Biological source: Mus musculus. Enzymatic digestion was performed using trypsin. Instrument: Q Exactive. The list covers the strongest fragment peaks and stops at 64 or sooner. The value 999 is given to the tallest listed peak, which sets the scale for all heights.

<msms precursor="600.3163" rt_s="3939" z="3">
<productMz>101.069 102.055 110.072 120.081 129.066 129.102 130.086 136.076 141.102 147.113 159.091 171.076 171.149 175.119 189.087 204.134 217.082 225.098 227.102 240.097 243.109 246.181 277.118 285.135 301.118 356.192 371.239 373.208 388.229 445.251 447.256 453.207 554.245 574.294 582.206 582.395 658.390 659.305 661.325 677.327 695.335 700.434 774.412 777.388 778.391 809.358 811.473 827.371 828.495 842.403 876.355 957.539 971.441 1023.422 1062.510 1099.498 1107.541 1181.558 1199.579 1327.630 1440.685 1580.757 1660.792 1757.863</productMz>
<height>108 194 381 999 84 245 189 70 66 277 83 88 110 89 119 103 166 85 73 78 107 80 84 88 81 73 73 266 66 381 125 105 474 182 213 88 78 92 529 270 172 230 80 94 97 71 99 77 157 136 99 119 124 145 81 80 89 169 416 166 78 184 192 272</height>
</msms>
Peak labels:
ion	m/z
y1 +K	147.113
y2 +V	246.181
y6	700.434
y7 +Q	828.495
y8 +E	957.539
b6	695.335
b7 +F	842.403
b8 +E	971.441
b9 +Q	1099.498
b12 +VNQ	1440.685
b13^2 +L	777.388
y1-18	129.102
y1-17	130.086
y7-17	811.473
b6-18	677.327
b10-17	1181.558
int(NQL)	356.192
E immonium	102.055
F immonium	120.081
Proposed peptide: (+57.02)-KFSSSTFEQVNQLVK
Estimated probability: 25%
Runners-up: K(+57.02)FSSSTFEQVNQLVK (15%); something else (60%)
Measured neutral mass: 1797.927 Da